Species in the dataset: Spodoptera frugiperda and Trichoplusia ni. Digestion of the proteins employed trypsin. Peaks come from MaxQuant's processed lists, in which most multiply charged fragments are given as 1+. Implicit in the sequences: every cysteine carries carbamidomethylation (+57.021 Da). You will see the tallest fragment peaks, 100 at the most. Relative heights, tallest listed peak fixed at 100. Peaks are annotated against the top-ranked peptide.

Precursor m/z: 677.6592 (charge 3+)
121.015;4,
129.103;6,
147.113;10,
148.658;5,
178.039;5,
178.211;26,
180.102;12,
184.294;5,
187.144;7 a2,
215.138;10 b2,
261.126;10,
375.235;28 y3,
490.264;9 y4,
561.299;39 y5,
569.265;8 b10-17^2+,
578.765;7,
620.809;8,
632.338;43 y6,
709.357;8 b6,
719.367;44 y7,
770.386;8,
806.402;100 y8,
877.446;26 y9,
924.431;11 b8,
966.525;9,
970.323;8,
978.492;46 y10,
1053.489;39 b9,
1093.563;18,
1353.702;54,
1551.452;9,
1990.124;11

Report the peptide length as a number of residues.
The peptide is 19 residues long.

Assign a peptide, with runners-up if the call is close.
LTIEHDNTETASSAAN(+0.98)SLR (99%)

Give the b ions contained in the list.
b2, b6, b8 and b9.

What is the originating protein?
Disks large 1 tumor suppressor protein isoform X1 (LOC113497791, A0A7E5VYW9, Trichoplusia ni), residues 388 to 406.

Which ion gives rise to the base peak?
m/z 806.402 is assigned as y8, that is, the last 8 residues (SSAANSLR), charge 1+.